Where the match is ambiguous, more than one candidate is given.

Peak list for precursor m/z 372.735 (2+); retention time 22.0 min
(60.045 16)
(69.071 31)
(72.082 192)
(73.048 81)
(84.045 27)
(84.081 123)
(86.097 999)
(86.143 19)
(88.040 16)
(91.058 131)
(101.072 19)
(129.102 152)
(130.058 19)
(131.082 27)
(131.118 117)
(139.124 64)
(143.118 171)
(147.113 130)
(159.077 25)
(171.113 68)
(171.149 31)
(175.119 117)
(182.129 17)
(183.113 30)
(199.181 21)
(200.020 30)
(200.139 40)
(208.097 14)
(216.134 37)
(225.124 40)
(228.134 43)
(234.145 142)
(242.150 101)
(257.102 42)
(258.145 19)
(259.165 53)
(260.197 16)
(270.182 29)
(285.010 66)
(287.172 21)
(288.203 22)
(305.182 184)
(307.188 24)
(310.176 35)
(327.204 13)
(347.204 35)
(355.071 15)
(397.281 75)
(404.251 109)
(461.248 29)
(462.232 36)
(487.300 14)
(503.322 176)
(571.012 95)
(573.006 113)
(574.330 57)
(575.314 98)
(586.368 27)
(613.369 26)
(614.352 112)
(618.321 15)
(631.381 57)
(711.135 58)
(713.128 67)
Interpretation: IQVVASK (99%)
Modifications: none
Formula: C33H61N9O10
Intensity explained: 65%
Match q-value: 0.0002
Order not shown by the fragments: none
Peak labels: {"147.11": "y1", "234.15": "y2", "305.18": "y3", "404.25": "y4", "503.32": "y5", "631.38": "y6", "242.15": "b2", "129.10": "y1-H2O", "216.13": "y2-H2O", "287.17": "y3-H2O", "613.37": "y6-H2O", "614.35": "y6-NH3", "307.19": "y6-H2O 2+", "225.12": "b2-NH3", "131.08": "int(AS-CO)", "143.12": "int(VA-CO)", "159.08": "int(AS)", "171.11": "int(VA)", "200.14": "int(QV-CO)", "228.13": "int(QV)", "258.15": "int(VAS)", "270.18": "int(VVA)", "327.20": "int(QVV)", "60.05": "imm S", "72.08": "imm V", "84.05": "imm Q-NH3", "84.08": "imm K-NH3", "86.10": "imm L/I", "101.07": "imm Q"}

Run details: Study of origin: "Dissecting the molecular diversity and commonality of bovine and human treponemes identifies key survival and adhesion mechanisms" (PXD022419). Sample details: organism: Treponema phagedenis; material: cell pellet. The proteins underwent trypsin digestion. Measurements were performed with Q Exactive as the instrument.